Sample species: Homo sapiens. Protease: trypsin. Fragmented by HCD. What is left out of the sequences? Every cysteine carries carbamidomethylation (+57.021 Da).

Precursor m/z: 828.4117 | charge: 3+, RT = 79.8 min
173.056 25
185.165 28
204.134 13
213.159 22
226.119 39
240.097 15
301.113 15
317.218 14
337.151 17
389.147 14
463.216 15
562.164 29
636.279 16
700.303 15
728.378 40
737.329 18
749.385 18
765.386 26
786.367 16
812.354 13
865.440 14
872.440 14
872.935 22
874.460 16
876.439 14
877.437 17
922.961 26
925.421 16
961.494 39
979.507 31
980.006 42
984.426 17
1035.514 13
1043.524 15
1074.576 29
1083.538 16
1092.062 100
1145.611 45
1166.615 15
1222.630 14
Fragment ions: 204.134 y2; 317.218 y3; 874.460 y8; 961.494 y9; 1074.576 y10; 1145.611 y11; 872.440 y16(2+); 922.961 y17(2+); 979.507 y18(2+); 1043.524 y19(2+); 1092.062 y20(2+); 728.378 y20(3+); 173.056 b1; 301.113 b2; 1083.538 y20-NH3(2+); 226.119 QP internal; 872.935 y16(2+)+i; 980.006 y18(2+)+i
Sequences that fit: {"[+43.0058]-EQPQLTSTCHIAISNSENLLGK": "confident"}
Modifications: carbamylation on the N-terminus; Formula: C103H171N31O38S; Explained intensity: 59%; Backbone bonds with an ion: 12 of 21; Protein: Proliferation marker protein Ki-67 (MKI67, P46013); Protein positions: 765-786; Taxon: Homo sapiens; Neutral mass: 2482.213 Da